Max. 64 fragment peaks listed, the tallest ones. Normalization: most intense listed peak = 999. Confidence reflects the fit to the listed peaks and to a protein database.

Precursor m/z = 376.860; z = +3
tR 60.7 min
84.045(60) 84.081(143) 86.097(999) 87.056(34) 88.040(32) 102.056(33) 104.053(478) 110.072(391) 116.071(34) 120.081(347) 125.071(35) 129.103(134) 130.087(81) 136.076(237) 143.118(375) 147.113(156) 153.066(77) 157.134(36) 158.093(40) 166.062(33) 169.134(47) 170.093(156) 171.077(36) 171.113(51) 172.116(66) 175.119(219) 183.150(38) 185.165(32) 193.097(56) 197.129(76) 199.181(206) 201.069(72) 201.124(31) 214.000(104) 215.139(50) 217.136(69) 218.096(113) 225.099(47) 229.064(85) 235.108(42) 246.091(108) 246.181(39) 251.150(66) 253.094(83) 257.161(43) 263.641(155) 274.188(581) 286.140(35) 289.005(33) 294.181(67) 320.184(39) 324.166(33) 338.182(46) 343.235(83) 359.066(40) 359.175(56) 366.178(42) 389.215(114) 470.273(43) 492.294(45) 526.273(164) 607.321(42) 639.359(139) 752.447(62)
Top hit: MNMLLHDVR
Conf.: confident, 99%
Next best: none
Modifications: none
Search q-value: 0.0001
Measured neutral mass: 1127.558 Da
Interpreted peaks:
86.097 immonium L/I
87.056 immonium N
88.040 immonium D
104.053 immonium M
110.072 immonium H
158.093 y1-NH3
175.119 y1
218.096 a2
225.099 internal HD-CO
229.064 b2-NH3
246.091 b2
251.150 internal LH
253.094 internal HD
257.161 y2-NH3
263.641 y4^2
274.188 y2
320.184 y5^2
359.175 internal NML
366.178 internal LHD
389.215 y3
526.273 y4
639.359 y5
752.447 y6

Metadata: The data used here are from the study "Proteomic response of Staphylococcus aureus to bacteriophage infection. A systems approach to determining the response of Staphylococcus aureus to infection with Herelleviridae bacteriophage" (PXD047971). Taxon: Staphylococcus aureus. Recorded for this sample: strain: SA191REV (sequence type 239); material: cells; medium: LB. The protease used was trypsin. The measurements were made on Q Exactive HF.